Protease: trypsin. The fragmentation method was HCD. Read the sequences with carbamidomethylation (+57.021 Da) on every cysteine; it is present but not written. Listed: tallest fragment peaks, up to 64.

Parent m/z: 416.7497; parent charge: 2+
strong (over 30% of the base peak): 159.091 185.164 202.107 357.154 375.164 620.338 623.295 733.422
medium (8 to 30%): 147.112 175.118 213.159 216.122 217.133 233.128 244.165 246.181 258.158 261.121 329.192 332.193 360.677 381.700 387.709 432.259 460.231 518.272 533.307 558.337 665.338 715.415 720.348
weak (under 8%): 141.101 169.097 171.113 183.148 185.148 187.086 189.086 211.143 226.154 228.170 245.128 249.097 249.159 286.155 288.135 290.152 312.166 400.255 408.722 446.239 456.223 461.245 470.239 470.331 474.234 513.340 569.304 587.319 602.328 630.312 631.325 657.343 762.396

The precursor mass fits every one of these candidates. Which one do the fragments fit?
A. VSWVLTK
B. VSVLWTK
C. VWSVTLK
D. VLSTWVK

Pick D, VLSTWVK. b and y ion matches: 2 for A, 2 for B, 3 for C and 8 for D.

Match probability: 0.99
Peak identities: 147.112: y1, 159.091: imm(W), 185.164: a2, 189.086: internal-ST, 213.159: b2, 228.170: y2-H2O, 246.181: y2, 258.158: internal-WV-CO, 286.155: internal-WV, 288.135: internal-TW, 357.154: internal-STW-H2O, 375.164: internal-STW, 432.259: y3, 474.234: internal-STWV, 533.307: y4, 569.304: b5-H2O, 587.319: b5, 602.328: y5-H2O, 620.338: y5, 715.415: y6-H2O, 733.422: y6
Probable second peptide in the scan: APFWGQK [z=2] - 169.097: b2, 332.193: y3, 518.272: y4, 665.338: y5, 762.396: y6